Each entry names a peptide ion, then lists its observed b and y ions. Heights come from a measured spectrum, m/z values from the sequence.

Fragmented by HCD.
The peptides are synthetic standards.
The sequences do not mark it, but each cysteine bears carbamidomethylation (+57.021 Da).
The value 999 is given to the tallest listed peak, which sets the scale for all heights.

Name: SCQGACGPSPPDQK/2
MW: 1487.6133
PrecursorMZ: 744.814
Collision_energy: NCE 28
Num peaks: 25
147.113 66 y1
248.070 241 b2
275.171 123 y2
376.129 117 b3
390.198 48 y3
433.150 90 b4
487.251 134 y4
504.187 142 b5
584.304 999 y5
621.283 183 y12^2
664.218 90 b6
671.336 48 y6
701.298 52 y13^2
721.239 60 b7
768.389 190 y7
818.292 18 b8
825.410 420 y8
905.324 225 b9
985.441 388 y9
1002.377 22 b10
1056.478 106 y10
1113.499 404 y11
1214.457 42 b12
1241.558 115 y12
1342.515 23 b13

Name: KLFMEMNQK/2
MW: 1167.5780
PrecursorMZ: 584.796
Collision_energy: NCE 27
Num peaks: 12
147.113 177 y1
242.186 164 b2
275.171 33 y2
389.214 55 y3
389.255 61 b3
520.255 65 y4
649.297 177 y5
780.338 340 y6
894.421 71 b7
927.406 999 y7
1022.480 117 b8
1040.490 578 y8

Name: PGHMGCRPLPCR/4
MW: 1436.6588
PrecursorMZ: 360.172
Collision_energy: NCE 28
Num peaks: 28
146.574 88 b3^2
155.081 11 b2
175.119 130 y1
212.094 22 b4^2
216.605 129 y3^2
240.605 28 b5^2
266.116 122 b7^3
292.140 335 b3
298.467 106 b8^3
321.673 10 y5^2
335.150 184 y2
336.162 66 b9^3
382.849 13 y9^3
398.671 190 b7^2
399.724 35 y6^2
423.181 13 b4
428.535 87 y10^3
432.202 577 y3
447.197 83 b8^2
447.543 317 y11^3
479.739 196 y7^2
503.739 141 b9^2
508.250 999 y8^2
545.286 23 y4
573.770 603 y9^2
640.233 8 b6
642.339 160 y5
796.334 8 b7

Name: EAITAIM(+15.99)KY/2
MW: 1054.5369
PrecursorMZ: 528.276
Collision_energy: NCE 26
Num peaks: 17
182.081 166 y1
201.087 330 b2
310.176 175 y2
314.171 105 b3
371.694 193 y6^2
415.219 74 b4
428.236 174 y7^2
457.212 323 y3
486.256 31 b5
570.296 437 y4
599.340 19 b6
641.333 536 y5
742.380 999 y6
746.375 23 b7
855.464 274 y7
874.470 23 b8
926.502 36 y8

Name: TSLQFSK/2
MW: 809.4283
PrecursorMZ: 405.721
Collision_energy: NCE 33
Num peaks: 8
147.113 999 y1
189.087 363 b2
234.145 316 y2
302.171 99 b3
381.213 642 y3
509.272 331 y4
622.356 465 y5
709.388 432 y6

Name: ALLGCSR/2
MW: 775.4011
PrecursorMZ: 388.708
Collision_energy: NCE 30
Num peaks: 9
175.119 112 y1
185.128 237 b2
262.151 26 y2
296.647 45 y5^2
298.213 5 b3
422.182 75 y3
479.203 727 y4
592.287 999 y5
705.371 32 y6

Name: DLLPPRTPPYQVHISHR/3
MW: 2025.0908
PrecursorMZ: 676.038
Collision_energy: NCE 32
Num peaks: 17
175.119 202 y1
229.118 402 b2
325.180 114 y5^2
342.202 62 b3
399.210 115 y3
512.294 145 y4
649.353 194 y5
748.421 118 y6
757.909 23 b13^2
793.457 30 b7
794.429 135 y13^2
842.955 999 y14^2
876.480 31 y7
899.497 129 y15^2
1150.625 30 b10
1278.684 29 b11
1377.753 27 b12

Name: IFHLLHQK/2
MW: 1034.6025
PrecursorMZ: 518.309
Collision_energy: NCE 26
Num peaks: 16
147.113 56 y1
261.160 82 b2
275.171 97 y2
388.232 999 y6^2
398.219 212 b3
412.230 103 y3
445.256 63 b7^2
461.767 438 y7^2
511.303 100 b4
525.314 162 y4
624.387 81 b5
638.398 194 y5
761.446 94 b6
775.457 333 y6
889.504 53 b7
922.526 36 y7

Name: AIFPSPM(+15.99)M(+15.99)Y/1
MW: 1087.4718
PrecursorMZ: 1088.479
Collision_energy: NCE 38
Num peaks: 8
182.081 37 y1
185.128 334 b2
329.117 766 y2
332.197 56 b3
476.152 426 y3
573.205 999 y4
660.237 74 y5
757.290 57 y6

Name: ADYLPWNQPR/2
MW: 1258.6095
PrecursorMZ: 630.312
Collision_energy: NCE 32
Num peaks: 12
175.119 11 y1
187.071 25 b2
272.172 39 y2
350.135 238 b3
399.206 208 y6^2
400.230 13 y3
455.748 11 y7^2
514.273 59 y4
700.353 78 y5
797.405 999 y6
910.489 56 y7
1073.553 19 y8

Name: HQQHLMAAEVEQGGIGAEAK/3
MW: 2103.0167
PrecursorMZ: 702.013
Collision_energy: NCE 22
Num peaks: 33
218.150 31 y2
322.667 33 b5^2
347.193 10 y3
388.187 32 b6^2
415.722 30 y9^2
418.230 14 y4
423.706 92 b7^2
459.224 73 b8^2
475.251 68 y5
480.243 16 y10^2
523.745 299 b9^2
573.280 218 b10^2
637.801 223 b11^2
644.326 9 b5
645.357 49 y7
701.830 999 b12^2
730.341 75 b13^2
730.856 52 y15^2
758.852 31 b14^2
815.394 81 b15^2
830.437 125 y9
843.904 15 b16^2
846.404 13 b7
879.423 38 b17^2
917.441 32 b8
943.944 34 b18^2
959.479 134 y10
979.463 30 b19^2
1046.484 50 b9
1058.548 72 y11
1145.552 11 b10
1187.590 16 y12
1274.595 16 b11

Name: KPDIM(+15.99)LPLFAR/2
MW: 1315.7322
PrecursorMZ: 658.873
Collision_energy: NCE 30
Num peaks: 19
175.119 287 y1
226.155 382 b2
246.156 49 y2
341.182 212 b3
393.224 54 y3
454.266 178 b4
488.786 28 y8^2
506.309 20 y4
594.826 999 y10^2
601.301 66 b5
603.361 663 y5
714.385 103 b6
716.445 287 y6
863.481 324 y7
924.522 22 b8
976.565 320 y8
1091.592 425 y9
1142.628 124 b10
1188.645 490 y10

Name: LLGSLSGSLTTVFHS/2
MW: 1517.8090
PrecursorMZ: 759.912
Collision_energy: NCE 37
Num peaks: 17
227.175 777 b2
243.109 999 y2
284.197 262 b3
371.229 180 b4
390.177 650 y3
446.232 56 y8^2
489.246 234 y4
590.293 210 y5
691.341 235 y6
703.370 27 y14^2
804.425 96 y7
891.457 89 y8
948.479 197 y9
1035.510 302 y10
1148.595 75 y11
1235.627 26 y12
1292.648 143 y13